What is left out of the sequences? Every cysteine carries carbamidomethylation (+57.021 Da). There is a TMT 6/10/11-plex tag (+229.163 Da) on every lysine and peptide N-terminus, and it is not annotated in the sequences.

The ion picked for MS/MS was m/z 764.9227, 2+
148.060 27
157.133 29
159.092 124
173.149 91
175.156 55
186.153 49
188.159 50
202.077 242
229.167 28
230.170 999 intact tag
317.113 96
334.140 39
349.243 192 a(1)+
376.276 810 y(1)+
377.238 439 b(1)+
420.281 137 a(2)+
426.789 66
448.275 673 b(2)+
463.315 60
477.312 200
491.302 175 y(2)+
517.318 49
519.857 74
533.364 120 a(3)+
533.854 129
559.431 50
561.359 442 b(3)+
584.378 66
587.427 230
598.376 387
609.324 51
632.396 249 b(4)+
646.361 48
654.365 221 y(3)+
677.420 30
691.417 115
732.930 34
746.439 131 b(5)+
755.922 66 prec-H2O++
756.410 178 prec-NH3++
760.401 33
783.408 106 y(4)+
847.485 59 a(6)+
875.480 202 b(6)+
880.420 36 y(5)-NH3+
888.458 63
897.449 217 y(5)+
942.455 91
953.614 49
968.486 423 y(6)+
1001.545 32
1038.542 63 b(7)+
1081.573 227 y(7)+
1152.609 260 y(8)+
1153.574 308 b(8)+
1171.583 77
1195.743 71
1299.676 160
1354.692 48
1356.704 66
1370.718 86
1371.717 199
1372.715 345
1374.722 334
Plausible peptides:
#1 FAIANEYDK (very high, 99%)
Mods: only the fixed ones
Molecular formula: C65[13C]8H111N13[15N]2O20
Explained intensity: 62%
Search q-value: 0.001
Precursor neutral mass: 1527.831 Da

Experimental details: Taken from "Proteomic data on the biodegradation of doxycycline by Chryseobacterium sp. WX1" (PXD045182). Species sampled: Chryseobacterium sp. P567. The protease here was trypsin. Acquired on Orbitrap Exploris 480 with HCD.